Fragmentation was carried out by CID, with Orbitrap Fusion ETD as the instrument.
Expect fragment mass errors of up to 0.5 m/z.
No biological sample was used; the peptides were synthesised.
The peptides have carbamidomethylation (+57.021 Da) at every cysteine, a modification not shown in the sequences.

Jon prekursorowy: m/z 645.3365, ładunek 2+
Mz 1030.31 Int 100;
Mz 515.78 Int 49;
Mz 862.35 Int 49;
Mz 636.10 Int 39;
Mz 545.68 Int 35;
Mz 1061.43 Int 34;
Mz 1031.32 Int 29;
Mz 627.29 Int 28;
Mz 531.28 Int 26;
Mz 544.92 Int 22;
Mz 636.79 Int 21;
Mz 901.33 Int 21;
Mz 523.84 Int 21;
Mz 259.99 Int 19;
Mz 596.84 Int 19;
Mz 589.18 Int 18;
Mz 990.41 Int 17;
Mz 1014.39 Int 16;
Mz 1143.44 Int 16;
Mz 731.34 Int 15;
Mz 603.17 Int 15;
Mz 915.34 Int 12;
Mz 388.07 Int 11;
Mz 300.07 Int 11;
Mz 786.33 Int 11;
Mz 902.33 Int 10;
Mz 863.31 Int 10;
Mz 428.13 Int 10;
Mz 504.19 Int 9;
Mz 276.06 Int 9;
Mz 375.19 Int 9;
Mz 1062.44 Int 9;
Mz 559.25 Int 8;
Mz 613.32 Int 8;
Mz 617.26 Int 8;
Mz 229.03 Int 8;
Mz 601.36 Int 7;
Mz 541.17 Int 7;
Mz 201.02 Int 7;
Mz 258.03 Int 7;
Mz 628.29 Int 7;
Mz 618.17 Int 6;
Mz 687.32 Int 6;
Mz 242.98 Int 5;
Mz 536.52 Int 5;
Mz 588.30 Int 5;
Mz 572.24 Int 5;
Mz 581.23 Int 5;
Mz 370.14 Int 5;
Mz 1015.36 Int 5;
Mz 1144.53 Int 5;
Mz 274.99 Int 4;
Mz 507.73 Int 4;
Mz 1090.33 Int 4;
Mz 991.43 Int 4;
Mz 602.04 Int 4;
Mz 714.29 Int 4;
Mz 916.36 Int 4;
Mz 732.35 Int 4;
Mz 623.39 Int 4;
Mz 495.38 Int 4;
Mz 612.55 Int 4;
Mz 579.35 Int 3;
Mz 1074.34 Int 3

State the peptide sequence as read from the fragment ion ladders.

The 2+ precursor at m/z 645.3365 corresponds to a neutral mass of 1288.658 Da.

y series read C-terminus first; origin at water plus a proton (19.018):
y2 276.06: +257.04 = perhaps A + W, or C(+57.02) + P, or E + K/Q, or R + T (order unknown)
y3 375.19: +99.13 = V
y4 504.19: +129.00 = E
y5 603.17: +98.98 = V
y6 731.34: +128.17 = K/Q
y7 862.35: +131.01 = M
y8 990.41: +128.06 = K/Q
y9 1061.43: +71.02 = A
From the last y ion to the intact peptide (MH+): 228.24 = perhaps D + L/I, or E + V, or M + P, or N + N (order unknown)

The b-ion series, read from the N-terminus, with a start of 1.007 (one proton):
b2 229.03: +228.02 = perhaps D + L/I, or E + V, or M + P, or N + N (order unknown)
b3 300.07: +71.04 = A
b4 428.13: +128.06 = K/Q
b5 559.25: +131.12 = M
b6 687.32: +128.07 = K/Q
b7 786.33: +99.01 = V
b8 915.34: +129.01 = E
b9 1014.39: +99.05 = V
b10 1143.44: +129.05 = E
Delta (MH+ - H2O - last b): 128.22 = K/Q

Reading, N- to C-terminus: [228.02]A(K/Q)M(K/Q)VEVE(K/Q) (unresolved stretches are given as masses).

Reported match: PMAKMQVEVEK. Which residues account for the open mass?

228.02: PM, 228.093 by calculation
Peptide mass: 1288.652 Da (calculated).

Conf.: 0.99
Explained peaks:
* 201.02 = a2
* 229.03 = b2
* 258.03 = y2-H2O
* 276.06 = y2
* 300.07 = b3
* 375.19 = y3
* 428.13 = b4
* 504.19 = y4
* 531.28 = y9++ or a5
* 541.17 = b5-H2O
* 559.25 = b5
* 596.84 = y10++
* 603.17 = y5
* 636.10 = parent-H2O++
* 687.32 = b6
* 714.29 = y6-NH3
* 731.34 = y6
* 732.35 = y6 M+1
* 786.33 = b7
* 862.35 = y7
* 863.31 = y7 M+1
* 915.34 = b8
* 916.36 = b8 M+1
* 990.41 = y8
* 991.43 = y8 M+1
* 1014.39 = b9
* 1015.36 = b9 M+1
* 1061.43 = y9
* 1062.44 = y9 M+1
* 1143.44 = b10
* 1144.53 = b10 M+1